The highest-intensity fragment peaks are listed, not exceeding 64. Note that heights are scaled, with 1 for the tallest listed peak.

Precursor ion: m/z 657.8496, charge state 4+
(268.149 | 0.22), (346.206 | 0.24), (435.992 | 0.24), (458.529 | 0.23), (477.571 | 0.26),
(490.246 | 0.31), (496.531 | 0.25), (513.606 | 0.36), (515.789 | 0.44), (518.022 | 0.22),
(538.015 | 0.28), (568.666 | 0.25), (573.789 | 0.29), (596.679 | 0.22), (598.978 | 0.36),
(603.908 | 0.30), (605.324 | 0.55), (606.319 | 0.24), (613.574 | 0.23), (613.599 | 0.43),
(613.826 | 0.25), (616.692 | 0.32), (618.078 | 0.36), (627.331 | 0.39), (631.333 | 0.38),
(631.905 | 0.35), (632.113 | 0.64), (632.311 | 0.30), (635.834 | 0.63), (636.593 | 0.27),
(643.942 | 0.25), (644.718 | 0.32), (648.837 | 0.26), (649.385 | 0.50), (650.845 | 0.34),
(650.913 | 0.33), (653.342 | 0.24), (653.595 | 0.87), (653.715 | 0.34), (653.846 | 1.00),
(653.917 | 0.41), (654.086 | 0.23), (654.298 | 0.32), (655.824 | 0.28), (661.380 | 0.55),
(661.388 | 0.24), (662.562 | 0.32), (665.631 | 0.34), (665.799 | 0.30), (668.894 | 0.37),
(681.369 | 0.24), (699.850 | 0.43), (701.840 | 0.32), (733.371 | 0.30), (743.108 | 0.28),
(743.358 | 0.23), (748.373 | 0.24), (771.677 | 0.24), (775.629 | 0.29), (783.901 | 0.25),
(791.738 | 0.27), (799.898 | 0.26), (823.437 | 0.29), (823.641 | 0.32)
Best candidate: QKSRTVDSKSLFHYRQYSAGKAA (possible)
Observed mass: 2627.369 Da
Fragment matches: y4 (346.21) | b9²⁺ (515.79) | y16³⁺ (605.32) | p-H2O⁴⁺ (653.34) | p-NH3⁴⁺ (653.60) | p-NH3⁴⁺ 13C (653.85) | y12²⁺ (699.85) | y14²⁺ (799.90) | b21³⁺ (823.44)

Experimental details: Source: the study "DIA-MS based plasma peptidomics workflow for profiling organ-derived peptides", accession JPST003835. The sample was sourced from Mus musculus. Conditions of this sample: material: liver; extract: endogenous peptide extract. Was there a digestion step? No, the peptides were measured without protease treatment. Measurements were performed with timsTOF HT as the instrument.